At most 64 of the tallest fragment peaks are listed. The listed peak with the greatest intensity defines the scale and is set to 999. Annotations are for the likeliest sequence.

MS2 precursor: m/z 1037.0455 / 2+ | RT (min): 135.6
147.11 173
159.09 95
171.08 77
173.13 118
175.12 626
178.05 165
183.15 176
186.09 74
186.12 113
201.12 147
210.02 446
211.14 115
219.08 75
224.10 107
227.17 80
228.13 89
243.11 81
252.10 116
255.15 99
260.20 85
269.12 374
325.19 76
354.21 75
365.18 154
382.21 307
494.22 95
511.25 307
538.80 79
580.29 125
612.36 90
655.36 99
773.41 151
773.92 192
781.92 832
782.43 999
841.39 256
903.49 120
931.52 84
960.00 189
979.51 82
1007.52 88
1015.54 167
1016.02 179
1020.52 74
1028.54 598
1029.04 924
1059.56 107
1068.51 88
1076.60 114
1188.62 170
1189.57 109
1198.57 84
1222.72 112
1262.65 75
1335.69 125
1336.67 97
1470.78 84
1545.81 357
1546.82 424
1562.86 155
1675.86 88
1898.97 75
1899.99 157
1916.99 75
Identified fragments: 175.12 y1, 1076.60 y8, 538.80 y8²⁺, 1562.86 y12, 781.92 y12²⁺, 960.00 y15²⁺, 269.12 b2, 382.21 b3, 511.25 b4, 1898.97 b15, 655.36 y5-NH3, 931.52 y7-NH3, 1059.56 y8-NH3, 1188.62 y9-NH3, 1335.69 y10-NH3, 1545.81 y12-NH3, 773.41 y12-NH3²⁺, 252.10 b2-NH3, 365.18 b3-NH3, 494.22 b4-NH3, 354.21 a3, 1028.54 parent-NH3²⁺, 183.15 internal PL-CO, 211.14 internal PL, 228.13 internal NL, 773.92 y12-NH3²⁺+i, 782.43 y12²⁺+i, 1029.04 parent-NH3²⁺+i, 1546.82 y12-NH3+i
Best candidate: [Delta:H(2)C(2)]-QNLEPLFEQYINNLRR, low, 40%

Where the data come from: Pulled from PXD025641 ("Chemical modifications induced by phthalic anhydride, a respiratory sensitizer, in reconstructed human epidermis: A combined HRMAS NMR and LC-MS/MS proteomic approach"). The biological source of the sample is Homo sapiens. Sample details: material: reconstructed human epidermis. Proteins were subjected to digestion with trypsin. Data acquired on Q Exactive HF.